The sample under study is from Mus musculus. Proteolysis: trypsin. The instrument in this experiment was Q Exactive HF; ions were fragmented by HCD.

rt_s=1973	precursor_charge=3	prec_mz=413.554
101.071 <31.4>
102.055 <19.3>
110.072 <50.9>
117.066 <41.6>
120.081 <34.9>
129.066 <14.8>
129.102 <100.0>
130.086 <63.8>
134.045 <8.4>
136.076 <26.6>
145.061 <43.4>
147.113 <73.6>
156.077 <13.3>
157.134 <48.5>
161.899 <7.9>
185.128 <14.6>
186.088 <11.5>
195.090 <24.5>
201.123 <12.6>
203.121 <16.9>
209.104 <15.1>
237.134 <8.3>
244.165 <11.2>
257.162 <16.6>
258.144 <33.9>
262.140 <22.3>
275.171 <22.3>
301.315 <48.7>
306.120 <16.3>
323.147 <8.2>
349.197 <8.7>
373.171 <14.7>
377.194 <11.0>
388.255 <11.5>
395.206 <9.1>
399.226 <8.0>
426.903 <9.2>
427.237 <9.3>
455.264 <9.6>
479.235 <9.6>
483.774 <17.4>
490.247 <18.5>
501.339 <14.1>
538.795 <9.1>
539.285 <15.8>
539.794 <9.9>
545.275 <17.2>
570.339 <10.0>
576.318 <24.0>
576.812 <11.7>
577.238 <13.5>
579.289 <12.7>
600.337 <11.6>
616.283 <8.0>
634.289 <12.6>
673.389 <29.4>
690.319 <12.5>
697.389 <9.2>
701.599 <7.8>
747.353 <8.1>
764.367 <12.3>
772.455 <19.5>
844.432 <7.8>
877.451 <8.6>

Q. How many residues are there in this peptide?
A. 12 residues.

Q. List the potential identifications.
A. SGQGHVGDILQK (0.99)

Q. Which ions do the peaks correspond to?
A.
- 101.071: Q immonium
- 110.072: H immonium
- 117.066: a2
- 129.102: y1-H2O
- 130.086: y1-NH3
- 145.061: b2
- 147.113: y1
- 257.162: y2-H2O
- 258.144: y2-NH3
- 275.171: y2
- 323.147: int QGH
- 388.255: y3
- 399.226: int GDIL
- 455.264: y8^2
- 483.774: y9^2
- 501.339: y4
- 538.795: y10-H2O^2
- 539.285: y10-NH3^2
- 576.318: y11^2
- 673.389: y6
- 772.455: y7

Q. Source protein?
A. RING finger protein 112 (Rnf112, Q96DY5), residues 348 to 359.

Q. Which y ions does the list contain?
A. y1, y2, y3, y4, y6, y7, y8, y9 and y11.

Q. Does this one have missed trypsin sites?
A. There are none.